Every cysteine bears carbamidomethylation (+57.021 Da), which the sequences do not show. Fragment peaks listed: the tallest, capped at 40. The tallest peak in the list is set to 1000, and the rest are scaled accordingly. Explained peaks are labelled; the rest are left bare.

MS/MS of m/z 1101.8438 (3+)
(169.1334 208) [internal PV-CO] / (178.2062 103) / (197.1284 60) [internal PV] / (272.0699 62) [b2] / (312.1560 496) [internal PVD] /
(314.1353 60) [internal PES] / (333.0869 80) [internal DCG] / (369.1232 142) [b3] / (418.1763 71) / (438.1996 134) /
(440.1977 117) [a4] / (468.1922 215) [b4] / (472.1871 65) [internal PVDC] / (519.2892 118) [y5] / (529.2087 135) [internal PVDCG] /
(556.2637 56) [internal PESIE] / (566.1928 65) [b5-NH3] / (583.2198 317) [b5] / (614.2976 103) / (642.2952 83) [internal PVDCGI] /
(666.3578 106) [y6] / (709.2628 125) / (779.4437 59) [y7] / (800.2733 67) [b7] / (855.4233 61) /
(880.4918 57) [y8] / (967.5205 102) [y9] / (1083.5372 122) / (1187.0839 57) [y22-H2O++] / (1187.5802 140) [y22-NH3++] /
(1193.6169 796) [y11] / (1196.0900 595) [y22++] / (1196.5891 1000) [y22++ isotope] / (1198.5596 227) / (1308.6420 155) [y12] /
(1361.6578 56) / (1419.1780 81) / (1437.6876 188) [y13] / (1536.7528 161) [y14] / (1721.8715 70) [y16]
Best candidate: CQ(-17.03)PVDCGIPESIENGKVEDPESTLFGSVTR
Confidence in the match: 75%

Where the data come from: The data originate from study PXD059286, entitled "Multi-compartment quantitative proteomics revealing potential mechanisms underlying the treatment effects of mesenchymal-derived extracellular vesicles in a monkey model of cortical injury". Species: Macaca mulatta. The sample: material: depleted plasma; health: cortical injury of primary motor cortex; time: 14 days after injury (before second infusion). The protease used was trypsin. Peptides were fragmented with HCD and the spectra were recorded on Orbitrap Fusion Lumos.